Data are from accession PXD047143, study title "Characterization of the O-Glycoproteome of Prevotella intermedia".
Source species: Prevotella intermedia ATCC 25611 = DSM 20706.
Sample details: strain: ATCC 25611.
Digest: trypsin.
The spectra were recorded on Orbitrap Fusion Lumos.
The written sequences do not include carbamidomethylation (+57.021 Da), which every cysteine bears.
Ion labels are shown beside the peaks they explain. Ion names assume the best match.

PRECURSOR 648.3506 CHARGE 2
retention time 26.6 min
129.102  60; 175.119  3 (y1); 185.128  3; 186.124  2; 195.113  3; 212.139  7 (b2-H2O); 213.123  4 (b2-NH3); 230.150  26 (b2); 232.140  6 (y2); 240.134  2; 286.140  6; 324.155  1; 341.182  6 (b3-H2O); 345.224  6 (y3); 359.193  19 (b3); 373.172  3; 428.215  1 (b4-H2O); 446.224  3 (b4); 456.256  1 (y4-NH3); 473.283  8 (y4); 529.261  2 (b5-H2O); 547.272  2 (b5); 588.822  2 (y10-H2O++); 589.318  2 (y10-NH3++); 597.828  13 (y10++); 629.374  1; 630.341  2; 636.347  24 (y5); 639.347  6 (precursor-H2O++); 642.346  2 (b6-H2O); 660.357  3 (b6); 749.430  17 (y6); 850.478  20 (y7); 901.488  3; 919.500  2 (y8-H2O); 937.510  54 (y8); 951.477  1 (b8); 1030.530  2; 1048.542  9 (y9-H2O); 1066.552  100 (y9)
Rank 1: TKESTLYQIGR
How sure: 99%
Modified residues: none
Chemical formula: C56H94N16O19
Precursor error: -1.1 ppm
Share of listed intensity explained: 80%
Bond coverage: 10 of 10
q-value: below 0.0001
Measured neutral mass: 1294.687 Da
Order not fixed by the main ion series: none